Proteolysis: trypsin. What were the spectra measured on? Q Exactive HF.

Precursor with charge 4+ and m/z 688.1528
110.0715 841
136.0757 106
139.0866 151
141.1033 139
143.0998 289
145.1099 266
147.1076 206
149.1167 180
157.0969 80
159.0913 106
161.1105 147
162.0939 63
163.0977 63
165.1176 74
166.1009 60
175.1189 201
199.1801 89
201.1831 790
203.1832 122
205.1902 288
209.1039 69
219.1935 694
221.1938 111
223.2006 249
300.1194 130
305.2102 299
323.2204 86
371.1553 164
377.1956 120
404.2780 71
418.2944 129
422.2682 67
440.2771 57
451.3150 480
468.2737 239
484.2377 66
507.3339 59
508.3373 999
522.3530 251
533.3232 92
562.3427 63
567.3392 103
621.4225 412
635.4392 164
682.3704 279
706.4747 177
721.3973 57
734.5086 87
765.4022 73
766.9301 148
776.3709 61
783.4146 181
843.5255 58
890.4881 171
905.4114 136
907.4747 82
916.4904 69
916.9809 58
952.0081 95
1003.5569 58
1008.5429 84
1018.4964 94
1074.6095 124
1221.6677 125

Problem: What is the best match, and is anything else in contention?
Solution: {"(itraq8)-YVDTPYGK(itraq8)PSDALILGK(itraq8)": "confident, 99%"}

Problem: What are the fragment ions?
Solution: Y immonium at 136.0757; int(PSD) at 300.1194; cleaved tag at 305.2102; int(PSDA) at 371.1553; a1+ at 440.2771; y1+ at 451.3150; b1+ at 468.2737; int(PSDAL) at 484.2377; y2+ at 508.3373; b2+ at 567.3392; y3+ at 621.4225; b3+ at 682.3704; y4+ at 734.5086; b4-H2O+ at 765.4022; b8++ at 766.9301; b4+ at 783.4146; b11-H2O++ at 907.4747; b11++ at 916.4904; b12++ at 952.0081; b13++ at 1008.5429

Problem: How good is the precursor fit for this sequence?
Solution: Taking 688.1530 as the calculated m/z, the error equals -0.3 ppm.

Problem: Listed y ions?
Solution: y1, y2, y3 and y4.

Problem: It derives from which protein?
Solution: S-methyl-5'-thioadenosine phosphorylase (MTAP, A0A3Q1GK67), residues 57 to 73.